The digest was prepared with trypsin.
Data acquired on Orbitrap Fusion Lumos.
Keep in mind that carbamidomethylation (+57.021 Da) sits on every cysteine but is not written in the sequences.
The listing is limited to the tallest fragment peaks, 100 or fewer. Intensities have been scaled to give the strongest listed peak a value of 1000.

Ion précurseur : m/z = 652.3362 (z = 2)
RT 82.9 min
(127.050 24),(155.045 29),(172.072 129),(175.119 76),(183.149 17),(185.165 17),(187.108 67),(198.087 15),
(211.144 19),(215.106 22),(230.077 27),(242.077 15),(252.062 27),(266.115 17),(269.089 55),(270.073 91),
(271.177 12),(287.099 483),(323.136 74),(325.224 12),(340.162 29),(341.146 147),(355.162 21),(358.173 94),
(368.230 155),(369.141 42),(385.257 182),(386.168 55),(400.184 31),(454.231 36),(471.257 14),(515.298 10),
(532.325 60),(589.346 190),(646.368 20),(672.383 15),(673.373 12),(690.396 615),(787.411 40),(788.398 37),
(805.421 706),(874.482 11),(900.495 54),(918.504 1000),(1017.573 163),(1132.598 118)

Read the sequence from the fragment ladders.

The neutral mass is 1302.658 Da for the 2+ precursor at m/z 652.3362.

Starting from water plus a proton (19.018), the y series reads from the C-terminus:
y1 175.119: +156.101 = R
y3 385.257: +210.138 = tentatively L/I + P, order unknown
y4 532.325: +147.068 = F
y5 589.346: +57.021 = G
y6 690.396: +101.050 = T
y7 805.421: +115.025 = D
y8 918.504: +113.083 = L/I
y9 1017.573: +99.069 = V
y10 1132.598: +115.025 = D
Gap from the last y ion to MH+: 171.07 = tentatively G + N, order unknown

Reading from the N-terminal end, the b series starts at a proton (1.007):
b2 172.072: +171.065 = tentatively G + N, order unknown
b3 287.099: +115.027 = D
b4 386.168: +99.069 = V

What the steps support is (171.065 Da)DVLDTGF(210.138 Da)R; they leave the rest open. I and L are not distinguished.

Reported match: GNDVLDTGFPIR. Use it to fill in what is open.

GN weighs 171.064, for the gap of 171.065.
PI weighs 210.137, for the gap of 210.138.
The whole peptide comes to 1302.657 Da, against 1302.658 measured.

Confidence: 0.99
Ion assignments: 155.045 b2-NH3; 172.072 b2; 175.119 y1; 183.149 int(PI-CO); 211.144 int(PI); 230.077 int(ND); 269.089 b3-H2O; 270.073 b3-NH3; 271.177 y2-NH3; 287.099 b3; 358.173 a4; 368.230 y3-NH3; 369.141 b4-NH3; 385.257 y3; 386.168 b4; 515.298 y4-NH3; 532.325 y4; 589.346 y5; 672.383 y6-H2O; 673.373 y6-NH3; 690.396 y6; 787.411 y7-H2O; 788.398 y7-NH3; 805.421 y7; 900.495 y8-H2O; 918.504 y8; 1017.573 y9; 1132.598 y10